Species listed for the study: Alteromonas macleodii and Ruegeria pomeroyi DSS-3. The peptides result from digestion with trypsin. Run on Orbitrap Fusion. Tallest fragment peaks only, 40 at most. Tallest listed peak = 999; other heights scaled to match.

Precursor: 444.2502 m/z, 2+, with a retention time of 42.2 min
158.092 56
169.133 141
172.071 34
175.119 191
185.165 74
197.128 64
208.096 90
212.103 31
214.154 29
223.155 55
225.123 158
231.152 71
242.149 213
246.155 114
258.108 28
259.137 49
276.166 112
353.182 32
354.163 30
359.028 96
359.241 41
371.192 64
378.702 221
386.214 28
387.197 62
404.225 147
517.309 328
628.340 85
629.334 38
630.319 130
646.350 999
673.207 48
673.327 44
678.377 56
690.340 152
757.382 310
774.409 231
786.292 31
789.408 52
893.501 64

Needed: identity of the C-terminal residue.
Arginine [R].

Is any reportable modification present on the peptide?
Negative.

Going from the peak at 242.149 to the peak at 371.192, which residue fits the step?
Gap 129.043: glutamate (E), residue mass 129.043.

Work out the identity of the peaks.
175.119 y1 +R | 276.166 y2 +T | 404.225 y3 +Q | 517.309 y4 +L | 646.350 y5 +E | 774.409 y6 +Q | 242.149 b2 +LQ | 371.192 b3 +E | 158.092 y1-NH3 | 259.137 y2-NH3 | 386.214 y3-H2O | 387.197 y3-NH3 | 628.340 y5-H2O | 757.382 y6-NH3 | 378.702 y6-H2O++ | 225.123 b2-NH3 | 353.182 b3-H2O | 354.163 b3-NH3 | 214.154 a2 | 258.108 int QE

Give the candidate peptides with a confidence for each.
LQELQTR
Est. probability: 0.99
Next best: none

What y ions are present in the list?
y1, y2, y3, y4, y5 and y6.